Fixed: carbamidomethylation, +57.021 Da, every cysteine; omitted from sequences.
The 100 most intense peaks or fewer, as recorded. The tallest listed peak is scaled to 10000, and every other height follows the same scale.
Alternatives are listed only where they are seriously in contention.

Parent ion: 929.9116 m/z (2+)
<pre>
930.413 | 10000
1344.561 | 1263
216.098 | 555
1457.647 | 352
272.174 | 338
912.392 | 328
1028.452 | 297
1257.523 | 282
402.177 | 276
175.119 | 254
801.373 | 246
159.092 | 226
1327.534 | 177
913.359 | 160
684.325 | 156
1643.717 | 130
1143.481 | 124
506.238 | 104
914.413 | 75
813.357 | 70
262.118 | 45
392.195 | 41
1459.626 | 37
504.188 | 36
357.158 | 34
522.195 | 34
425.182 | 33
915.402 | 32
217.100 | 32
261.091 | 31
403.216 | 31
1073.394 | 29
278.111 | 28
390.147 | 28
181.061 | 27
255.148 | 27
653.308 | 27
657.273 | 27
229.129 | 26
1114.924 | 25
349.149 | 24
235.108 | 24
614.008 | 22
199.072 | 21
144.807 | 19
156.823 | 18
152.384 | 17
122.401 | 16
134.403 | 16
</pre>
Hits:
* SQWISNDNTEGSHMPR, high, 99%
Modifications: none
Molecular formula: C76H115N25O28S
Monoisotopic mass: 1857.8064 Da
Share of listed intensity explained: 29%
Bond coverage: 12 of 15
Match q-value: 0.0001
Protein match: Uncharacterized protein LOC113498483 isoform X1 (LOC113498483, A0A7E5W108)
Location: 543-558
Organism: Trichoplusia ni
What each peak is:
159.092  imm(W)
175.119  y1
199.072  b2-NH3
216.098  b2
217.100  b2 isotope
255.148  y2-NH3
272.174  y2
402.177  b3
403.216  y3
684.325  y6
813.357  y7
914.413  y8
1028.452  y9
1143.481  y10
1257.523  y11
1327.534  y12-NH3
1344.561  y12
1457.647  y13
1643.717  y14

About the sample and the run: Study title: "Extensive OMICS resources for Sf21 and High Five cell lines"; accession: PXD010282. Species in the dataset: Spodoptera frugiperda and Trichoplusia ni. The sample: strain: High Five; material: cells; extract: tryptic peptides, high pH reversed-phase prefractionated; method: MaxQuant Andromeda peak list, HCD FTMS. Digestion enzyme: trypsin. Fragment peaks have been charge-reduced to 1+ wherever their charge could be determined.